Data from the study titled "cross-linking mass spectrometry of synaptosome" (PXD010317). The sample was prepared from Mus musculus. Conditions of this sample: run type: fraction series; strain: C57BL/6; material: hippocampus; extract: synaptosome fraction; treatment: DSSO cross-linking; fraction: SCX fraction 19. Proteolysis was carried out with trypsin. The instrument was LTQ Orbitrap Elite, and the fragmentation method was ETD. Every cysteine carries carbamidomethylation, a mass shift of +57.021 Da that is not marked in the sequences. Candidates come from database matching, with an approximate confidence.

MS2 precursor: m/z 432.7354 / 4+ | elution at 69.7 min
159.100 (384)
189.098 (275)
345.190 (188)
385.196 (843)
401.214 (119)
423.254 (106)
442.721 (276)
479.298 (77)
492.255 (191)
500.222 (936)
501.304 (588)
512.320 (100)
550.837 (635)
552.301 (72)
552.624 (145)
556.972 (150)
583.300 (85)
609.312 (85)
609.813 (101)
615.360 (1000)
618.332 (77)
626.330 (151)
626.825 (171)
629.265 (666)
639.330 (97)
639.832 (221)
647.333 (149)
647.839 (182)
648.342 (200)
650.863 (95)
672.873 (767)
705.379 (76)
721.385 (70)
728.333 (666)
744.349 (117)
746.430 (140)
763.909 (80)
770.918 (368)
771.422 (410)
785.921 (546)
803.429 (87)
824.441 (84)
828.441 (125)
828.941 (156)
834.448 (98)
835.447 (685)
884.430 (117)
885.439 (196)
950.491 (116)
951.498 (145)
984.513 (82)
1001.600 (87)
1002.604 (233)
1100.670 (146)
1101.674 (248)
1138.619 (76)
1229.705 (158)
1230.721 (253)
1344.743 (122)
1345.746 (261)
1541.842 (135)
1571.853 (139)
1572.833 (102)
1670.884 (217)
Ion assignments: [(159.100, "z1"), (189.098, "c2"), (385.196, "z3"), (401.214, "y3"), (423.254, "c8++"), (442.721, "z7++"), (492.255, "z8++"), (500.222, "z4"), (501.304, "c9++"), (512.320, "c5"), (550.837, "c10++"), (552.301, "z14+++"), (609.312, "z10++"), (609.813, "z10++ M+1"), (615.360, "c11++"), (629.265, "z5"), (672.873, "c12++"), (728.333, "z6"), (744.349, "y6"), (746.430, "c7"), (770.918, "z13++"), (771.422, "z13++ M+1"), (785.921, "c14++"), (884.430, "z7"), (885.439, "z7+H"), (984.513, "z8+H"), (1001.600, "c9"), (1100.670, "c10"), (1229.705, "c11"), (1344.743, "c12"), (1541.842, "z13+H")]
Assignment: GNLPLHPVRVEDEPR - 0.99
PTMs: none
Chemical formula: C75H122N24O23
Calculated mass: 1726.9115 Da
Share of listed intensity explained: 67%
Bonds covered: 10 of 14
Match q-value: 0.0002
Neutral mass: 1726.912 Da
Order not shown by the fragments: L3-L5, H6-P7, E13-P14